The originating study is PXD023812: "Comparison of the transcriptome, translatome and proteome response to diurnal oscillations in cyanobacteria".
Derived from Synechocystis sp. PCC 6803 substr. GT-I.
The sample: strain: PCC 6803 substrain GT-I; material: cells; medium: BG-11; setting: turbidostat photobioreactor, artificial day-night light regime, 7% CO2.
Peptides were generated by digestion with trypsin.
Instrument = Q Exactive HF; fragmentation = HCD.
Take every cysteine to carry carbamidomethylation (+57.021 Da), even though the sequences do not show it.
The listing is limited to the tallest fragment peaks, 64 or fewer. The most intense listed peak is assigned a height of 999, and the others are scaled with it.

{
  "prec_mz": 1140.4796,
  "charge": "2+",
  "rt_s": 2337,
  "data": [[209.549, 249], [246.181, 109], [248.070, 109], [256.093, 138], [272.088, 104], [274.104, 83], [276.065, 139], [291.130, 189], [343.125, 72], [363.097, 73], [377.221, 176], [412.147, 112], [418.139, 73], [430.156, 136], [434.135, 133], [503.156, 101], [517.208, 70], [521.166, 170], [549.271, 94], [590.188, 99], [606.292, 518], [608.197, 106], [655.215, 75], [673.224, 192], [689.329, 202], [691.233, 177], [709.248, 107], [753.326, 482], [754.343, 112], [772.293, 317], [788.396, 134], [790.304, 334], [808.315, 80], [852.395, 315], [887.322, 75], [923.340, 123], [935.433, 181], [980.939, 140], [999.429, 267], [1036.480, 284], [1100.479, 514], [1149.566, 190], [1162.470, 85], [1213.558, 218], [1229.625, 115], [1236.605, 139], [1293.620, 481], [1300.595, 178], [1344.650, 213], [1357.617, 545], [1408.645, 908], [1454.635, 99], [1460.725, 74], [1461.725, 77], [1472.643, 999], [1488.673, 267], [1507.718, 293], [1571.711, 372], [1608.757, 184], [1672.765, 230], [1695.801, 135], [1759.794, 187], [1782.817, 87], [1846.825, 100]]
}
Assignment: GTDCSSTVDGSLTM[Oxidation]VM[Oxidation]GGDMVK (confidence 0.99)
Modifications: oxidation on M14 and oxidation on M16 | Molecular formula: C88H150N24O38S4 | Theoretical neutral mass: 2278.9426 Da | Intensity explained: 79% | Protein match: Glyceraldehyde-3-phosphate dehydrogenase 2 (gap2, P80505) | Species: Synechocystis sp. | Measured neutral mass: 2278.945 Da | Residues the ladder does not order: G1-D3, G18-D19, V21-K22
Peak assignments: 246.181 y2, 248.070 internal CS, 256.093 b3-H2O, 274.104 b3, 276.065 internal DC, 363.097 internal DCS, 377.221 y3, 434.135 b4, 503.156 b5-H2O, 521.166 b5, 549.271 y5, 590.188 b6-H2O, 606.292 y6, 608.197 b6, 689.329 y7-CH4SO, 691.233 b7-H2O, 709.248 b7, 753.326 y7, 788.396 y8-CH4SO, 790.304 b8-H2O, 808.315 b8, 852.395 y8, 923.340 b9, 935.433 y9-CH4SO, 999.429 y9, 1036.480 y10-CH4SO, 1100.479 y10, 1149.566 y11-CH4SO, 1162.470 b12-H2O, 1213.558 y11, 1293.620 y13-CH4SO, 1300.595 y12, 1357.617 y13, 1408.645 y14-CH4SO, 1454.635 y14-H2O, 1472.643 y14, 1507.718 y15-CH4SO, 1571.711 y15, 1608.757 y16-CH4SO, 1672.765 y16, 1695.801 y17-CH4SO, 1759.794 y17, 1782.817 y18-CH4SO, 1846.825 y18